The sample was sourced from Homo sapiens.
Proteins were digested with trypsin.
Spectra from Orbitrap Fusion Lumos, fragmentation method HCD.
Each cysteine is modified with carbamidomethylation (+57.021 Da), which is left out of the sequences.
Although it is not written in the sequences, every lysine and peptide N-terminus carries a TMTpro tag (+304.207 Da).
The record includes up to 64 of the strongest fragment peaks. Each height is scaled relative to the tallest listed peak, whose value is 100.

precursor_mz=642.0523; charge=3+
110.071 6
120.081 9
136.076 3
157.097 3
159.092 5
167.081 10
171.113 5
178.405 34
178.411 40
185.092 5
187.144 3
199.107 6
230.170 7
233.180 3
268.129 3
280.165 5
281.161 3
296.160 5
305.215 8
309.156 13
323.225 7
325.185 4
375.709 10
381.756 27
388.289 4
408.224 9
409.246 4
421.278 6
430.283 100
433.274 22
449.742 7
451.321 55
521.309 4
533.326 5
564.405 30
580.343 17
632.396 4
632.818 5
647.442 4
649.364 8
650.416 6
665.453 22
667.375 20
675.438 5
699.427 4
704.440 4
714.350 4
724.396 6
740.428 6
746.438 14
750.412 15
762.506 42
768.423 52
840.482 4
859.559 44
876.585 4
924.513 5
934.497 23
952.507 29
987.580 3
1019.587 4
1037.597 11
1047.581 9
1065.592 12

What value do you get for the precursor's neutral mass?
1923.135 Da. Working: subtract the proton mass 1.00728 from the m/z, then multiply by 3.

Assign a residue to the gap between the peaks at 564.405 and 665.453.
A gap of 101.048 fits threonine (T), residue mass 101.048.

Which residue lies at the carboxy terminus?
Lysine (K).

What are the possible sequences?
QFSTPSLPPTLK (prob. 99%)

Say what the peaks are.
y1+ = 451.321 | y2+ = 564.405 | y3+ = 665.453 | y4+ = 762.506 | y4++ = 381.756 | y5+ = 859.559 | y5++ = 430.283 | y11++ = 746.438 | b1+ = 433.274 | b2+ = 580.343 | b3+ = 667.375 | b4+ = 768.423 | b6+ = 952.507 | b7+ = 1065.592 | y3-H2O+ = 647.442 | y5-H2O++ = 421.278 | b3-H2O+ = 649.364 | b4-H2O+ = 750.412 | b6-H2O+ = 934.497 | b7-H2O+ = 1047.581 | a4+ = 740.428 | a6+ = 924.513 | a7+ = 1037.597 | internal-PS-CO = 157.097 | internal-PS-H2O = 167.081 | internal-TP-CO = 171.113 | internal-PS = 185.092 | internal-TP = 199.107 | internal-PPT = 296.160 | internal-LPPT = 409.246 | imm F = 120.081 | intact tag = 305.215

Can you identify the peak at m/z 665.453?
The signal at m/z 665.453 corresponds to y3+, namely the last 3 residues (TLK), charge 1+.

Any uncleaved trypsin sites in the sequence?
No missed cleavages.

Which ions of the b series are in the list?
b1, b2, b3, b4, b6 and b7.

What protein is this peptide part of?
Acylamino-acid-releasing enzyme (APEH, P13798), residues 423 to 434.